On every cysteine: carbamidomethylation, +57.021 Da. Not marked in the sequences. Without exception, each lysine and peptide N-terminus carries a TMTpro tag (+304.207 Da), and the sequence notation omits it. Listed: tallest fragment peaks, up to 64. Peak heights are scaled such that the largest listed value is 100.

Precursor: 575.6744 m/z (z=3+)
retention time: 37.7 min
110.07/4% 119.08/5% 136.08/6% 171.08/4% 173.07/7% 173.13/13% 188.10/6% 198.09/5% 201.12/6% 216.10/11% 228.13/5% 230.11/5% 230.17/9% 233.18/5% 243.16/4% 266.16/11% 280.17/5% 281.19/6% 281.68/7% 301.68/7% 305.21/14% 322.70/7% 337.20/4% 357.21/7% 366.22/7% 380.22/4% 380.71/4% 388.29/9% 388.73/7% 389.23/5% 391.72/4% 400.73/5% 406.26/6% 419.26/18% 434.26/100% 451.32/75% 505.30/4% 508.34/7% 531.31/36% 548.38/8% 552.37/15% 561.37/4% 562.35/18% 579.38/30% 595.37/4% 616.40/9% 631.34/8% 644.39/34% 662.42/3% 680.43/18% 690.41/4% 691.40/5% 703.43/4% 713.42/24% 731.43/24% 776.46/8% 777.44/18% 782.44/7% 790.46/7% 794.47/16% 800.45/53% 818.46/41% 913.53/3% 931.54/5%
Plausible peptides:
- EPLSSINTQK (0.99)
Mods: only the fixed ones
Share of listed intensity explained: 76%
Bonds covered: 9 of 9
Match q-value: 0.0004
Source protein: Transcription initiation factor TFIID subunit 3 (TAF3, Q5VWG9)
Organism: Homo sapiens
Observed mass: 1724.001 Da
Stretches of unproven order: none
Fragment ions: y1 = 451.32; y2 = 579.38; y3 = 680.43; y4 = 794.47; b1 = 434.26; b2 = 531.31; b3 = 644.39; b4 = 731.43; b5 = 818.46; b6 = 931.54; y2-H2O = 561.37; y2-NH3 = 562.35; y2-NH3^2 = 281.68; y3-H2O = 662.42; y4-H2O = 776.46; y4-NH3 = 777.44; y4-H2O^2 = 388.73; y4-NH3^2 = 389.23; b4-H2O = 713.42; b5-H2O = 800.45; b6-H2O = 913.53; a1 = 406.26; a3 = 616.40; a4 = 703.43; a5 = 790.46; int LS-CO = 173.13; int NT-CO = 188.10; int NT-H2O = 198.09; int LS = 201.12; int NT = 216.10; int IN = 228.13; int TQ = 230.11; tag ion = 305.21

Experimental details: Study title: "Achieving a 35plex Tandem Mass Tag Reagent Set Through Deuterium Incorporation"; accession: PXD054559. Sample species: Homo sapiens. Sample conditions: material: cells. The enzyme used for digestion was trypsin. Fragmentation was done with HCD.